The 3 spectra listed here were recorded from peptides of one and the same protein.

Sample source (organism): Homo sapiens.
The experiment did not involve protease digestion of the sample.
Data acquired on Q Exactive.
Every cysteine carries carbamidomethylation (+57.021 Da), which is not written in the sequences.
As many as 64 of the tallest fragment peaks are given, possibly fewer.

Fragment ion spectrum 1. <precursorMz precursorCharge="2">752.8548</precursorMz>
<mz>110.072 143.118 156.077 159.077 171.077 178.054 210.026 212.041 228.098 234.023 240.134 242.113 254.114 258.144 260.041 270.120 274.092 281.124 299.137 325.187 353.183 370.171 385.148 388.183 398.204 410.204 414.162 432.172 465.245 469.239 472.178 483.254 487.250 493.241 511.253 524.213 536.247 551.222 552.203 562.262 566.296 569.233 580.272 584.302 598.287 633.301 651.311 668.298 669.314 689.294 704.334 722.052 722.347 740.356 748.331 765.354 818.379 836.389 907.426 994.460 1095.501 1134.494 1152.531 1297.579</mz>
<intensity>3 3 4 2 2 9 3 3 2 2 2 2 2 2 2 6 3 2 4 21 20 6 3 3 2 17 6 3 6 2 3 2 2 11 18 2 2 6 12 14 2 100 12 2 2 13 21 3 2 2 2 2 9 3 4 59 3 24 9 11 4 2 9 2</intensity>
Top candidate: (pyro)-QAAVGTSAAPVPSDNH
Assignment confidence: 99%
Matched peaks: 569.233 is y5 | 765.354 is y7 | 836.389 is y8 | 651.311 is b8-H2O | 325.187 is a4 | 353.183 is b4 | 511.253 is b6 | 410.204 is b5 | 552.203 is y5-NH3 | 580.272 is b7-H2O | 493.241 is b6-H2O | 994.460 is y10 | 722.347 is b9-H2O | 1152.531 is y12 | 907.426 is y9 | 551.222 is y5-H2O | 270.120 is y2 | 414.162 is PSDN internal | 156.077 is y1 | 748.331 is y7-NH3 | 1095.501 is y11 | 385.148 is y3 | 472.178 is y4 | 668.298 is y6 | 110.072 is immonium H | 740.356 is b9 | 818.379 is y8-H2O | 258.144 is VGT internal | 669.314 is b8 | 598.287 is b7 | 159.077 is GT internal | 254.114 is b3 | 483.254 is a6 | 240.134 is AAP internal

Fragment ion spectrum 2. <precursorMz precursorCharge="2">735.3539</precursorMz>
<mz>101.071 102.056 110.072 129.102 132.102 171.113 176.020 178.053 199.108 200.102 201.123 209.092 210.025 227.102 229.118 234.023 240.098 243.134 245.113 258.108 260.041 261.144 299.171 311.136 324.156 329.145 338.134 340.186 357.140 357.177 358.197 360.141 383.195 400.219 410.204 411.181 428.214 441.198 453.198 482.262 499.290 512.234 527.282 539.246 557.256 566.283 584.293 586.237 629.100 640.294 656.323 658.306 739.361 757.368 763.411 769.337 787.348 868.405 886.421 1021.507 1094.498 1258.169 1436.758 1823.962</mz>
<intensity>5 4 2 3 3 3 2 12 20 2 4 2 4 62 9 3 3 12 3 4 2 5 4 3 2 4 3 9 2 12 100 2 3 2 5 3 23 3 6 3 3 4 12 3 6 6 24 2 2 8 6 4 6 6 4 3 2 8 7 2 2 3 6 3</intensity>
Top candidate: VEQAVETEPEPEL
Assignment confidence: 99%
Matched peaks: 358.197 is y3 | 227.102 is EP internal | 584.293 is y5 | 428.214 is b4 | 199.108 is EP-CO internal | 243.134 is y2-H2O | 357.177 is b3 | 527.282 is b5 | 229.118 is b2 | 340.186 is y3-H2O | 868.405 is b8-H2O | 886.421 is b8 | 739.361 is b7-H2O | 656.323 is b6 | 453.198 is EPEP internal | 757.368 is b7 | 566.283 is y5-H2O | 410.204 is b4-H2O | 261.144 is y2 | 101.071 is immonium Q | 201.123 is a2 | 299.171 is QAV internal | 102.056 is immonium E | 329.145 is EQA internal | 258.108 is EQ internal | 171.113 is AV internal | 132.102 is y1 | 311.136 is EQA-H2O internal | 499.290 is a5 | 240.098 is EQ-H2O internal | 400.219 is a4 | 1094.498 is b10-H2O | 209.092 is EP-H2O internal | 324.156 is PEP internal | 360.141 is ETE internal | 200.102 is QA internal

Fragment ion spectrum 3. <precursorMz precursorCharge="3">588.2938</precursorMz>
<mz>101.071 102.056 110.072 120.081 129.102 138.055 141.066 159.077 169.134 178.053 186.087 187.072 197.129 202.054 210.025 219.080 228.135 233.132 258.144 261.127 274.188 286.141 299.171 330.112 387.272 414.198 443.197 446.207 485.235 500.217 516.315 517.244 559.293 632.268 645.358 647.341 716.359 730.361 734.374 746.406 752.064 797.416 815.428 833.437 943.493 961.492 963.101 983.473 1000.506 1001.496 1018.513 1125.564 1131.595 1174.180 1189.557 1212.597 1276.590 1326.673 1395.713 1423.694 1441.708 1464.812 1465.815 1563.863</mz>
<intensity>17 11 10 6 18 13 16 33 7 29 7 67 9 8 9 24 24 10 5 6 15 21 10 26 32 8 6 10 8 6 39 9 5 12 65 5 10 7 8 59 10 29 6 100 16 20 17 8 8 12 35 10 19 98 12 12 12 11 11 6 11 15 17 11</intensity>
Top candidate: GEVQAM(ox)LGQSTEELRV
Assignment confidence: 99%
Matched peaks: 833.437 is y7 | 187.072 is b2 | 645.358 is y5 | 746.406 is y6 | 516.315 is y4 | 1018.513 is y9 | 159.077 is a2 | 387.272 is y3 | 228.135 is VQ internal | 219.080 is AM(ox) internal | 286.141 is b3 | 961.492 is y8 | 1131.595 is y10 | 101.071 is immonium Q | 943.493 is y8-H2O | 274.188 is y2 | 1001.496 is y9-NH3 | 632.268 is b6 | 102.056 is immonium E | 233.132 is M(ox)L-CO internal | 446.207 is VQAM(ox) internal | 299.171 is VQA internal | 414.198 is b4 | 1000.506 is y9-H2O | 485.235 is b5 | 186.087 is GQ internal | 730.361 is y13-H2O++ | 261.127 is M(ox)L internal | 815.428 is y7-H2O | 258.144 is a3

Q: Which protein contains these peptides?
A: Apolipoprotein E (APOE, P02649).

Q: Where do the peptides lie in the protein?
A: VEQAVETEPEPEL (20-32), GEVQAMLGQSTEELRV (138-153), QAAVGTSAAPVPSDNH (302-317).

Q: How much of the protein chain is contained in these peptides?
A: The coverage comes to 45 of 317 residues, or 14%.